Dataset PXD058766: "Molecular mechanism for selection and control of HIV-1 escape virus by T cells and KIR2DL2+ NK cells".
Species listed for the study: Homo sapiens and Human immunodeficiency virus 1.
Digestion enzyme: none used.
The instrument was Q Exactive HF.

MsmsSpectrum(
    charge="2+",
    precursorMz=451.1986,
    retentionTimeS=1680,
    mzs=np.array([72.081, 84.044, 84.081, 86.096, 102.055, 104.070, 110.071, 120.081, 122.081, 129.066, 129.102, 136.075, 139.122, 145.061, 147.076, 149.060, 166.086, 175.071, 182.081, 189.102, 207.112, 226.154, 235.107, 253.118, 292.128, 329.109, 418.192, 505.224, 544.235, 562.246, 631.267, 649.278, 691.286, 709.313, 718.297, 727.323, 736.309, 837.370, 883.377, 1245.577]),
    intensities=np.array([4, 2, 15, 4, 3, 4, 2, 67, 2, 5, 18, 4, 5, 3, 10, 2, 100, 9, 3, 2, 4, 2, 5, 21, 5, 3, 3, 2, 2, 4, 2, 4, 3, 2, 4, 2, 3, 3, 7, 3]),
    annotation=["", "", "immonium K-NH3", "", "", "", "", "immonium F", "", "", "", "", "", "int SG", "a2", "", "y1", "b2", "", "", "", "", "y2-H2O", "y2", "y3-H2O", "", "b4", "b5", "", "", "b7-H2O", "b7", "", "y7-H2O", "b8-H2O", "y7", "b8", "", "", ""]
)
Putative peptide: SSKDSSGSF (prob. 95%)
Mods: none
Formula: C36H56N10O17
Theoretical neutral mass: 900.3825 Da
Mass error: +0.2 ppm
Bond coverage: 5 of 8
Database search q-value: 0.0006
Protein: Uncharacterized protein C15orf39 (C15orf39, Q6ZRI6)
Observed mass: 900.383 Da